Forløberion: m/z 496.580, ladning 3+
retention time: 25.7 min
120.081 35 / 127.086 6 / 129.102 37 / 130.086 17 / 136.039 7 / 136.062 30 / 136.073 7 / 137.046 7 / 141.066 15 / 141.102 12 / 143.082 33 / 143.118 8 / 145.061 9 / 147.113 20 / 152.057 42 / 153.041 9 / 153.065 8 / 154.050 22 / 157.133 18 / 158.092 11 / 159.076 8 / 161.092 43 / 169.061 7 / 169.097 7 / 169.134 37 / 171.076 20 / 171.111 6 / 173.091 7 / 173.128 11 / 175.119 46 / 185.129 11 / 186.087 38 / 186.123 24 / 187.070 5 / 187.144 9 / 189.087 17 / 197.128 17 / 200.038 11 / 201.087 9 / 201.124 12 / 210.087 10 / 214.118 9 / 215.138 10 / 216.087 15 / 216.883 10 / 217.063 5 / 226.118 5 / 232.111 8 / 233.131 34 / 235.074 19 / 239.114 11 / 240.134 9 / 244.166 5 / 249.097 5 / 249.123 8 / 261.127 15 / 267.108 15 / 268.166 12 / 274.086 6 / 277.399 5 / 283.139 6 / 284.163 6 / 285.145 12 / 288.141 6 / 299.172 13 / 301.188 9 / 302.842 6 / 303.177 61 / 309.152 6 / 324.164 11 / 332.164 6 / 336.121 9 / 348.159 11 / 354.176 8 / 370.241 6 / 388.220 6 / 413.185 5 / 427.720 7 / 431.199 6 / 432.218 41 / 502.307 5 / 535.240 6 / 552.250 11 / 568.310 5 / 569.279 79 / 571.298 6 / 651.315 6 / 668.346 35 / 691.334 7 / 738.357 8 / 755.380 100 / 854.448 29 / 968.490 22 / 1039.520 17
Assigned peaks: y(1) 175.119, y(2) 303.177, y(3) 432.218, y(4) 569.279, y(4)(2+) 285.145, y(5) 668.346, y(6) 755.380, y(7) 854.448, y(8) 968.490, y(9) 1039.520, b(2) 189.087, b(3) 336.121, y(1)-NH3 158.092, y(4)-NH3 552.250, y(5)-NH3 651.315, y(6)-NH3 738.357, b(2)-H2O 171.076, b(4)-H2O 431.199, a(2) 161.092, int. LAN 299.172, int. SVH 324.164, int. M[Oxidation]LA 332.164, int. SM[Oxidation]L 348.159
Peptide matches:
1. TSM[Oxidation]LANVSVHEQR	0.99
Modifications: oxidation on M3
Formula: C60H102N20O22S
Calculated monoisotopic mass: 1486.7198 Da
Matched intensity: 41%
Bond coverage: 11 of 12
Protein: NADH-quinone oxidoreductase (nuoG, B4EZC5)
Neutral mass: 1486.718 Da
Stretches of unproven order: T1-S2

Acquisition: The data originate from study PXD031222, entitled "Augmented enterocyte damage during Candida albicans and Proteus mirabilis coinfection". The study covers Candida albicans and Proteus mirabilis HI4320. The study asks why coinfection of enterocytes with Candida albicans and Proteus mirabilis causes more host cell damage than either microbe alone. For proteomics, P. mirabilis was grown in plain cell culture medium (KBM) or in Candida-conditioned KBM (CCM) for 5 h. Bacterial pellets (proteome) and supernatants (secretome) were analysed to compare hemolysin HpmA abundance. The proteins had been digested by trypsin. The peptides were measured on Q Exactive HF.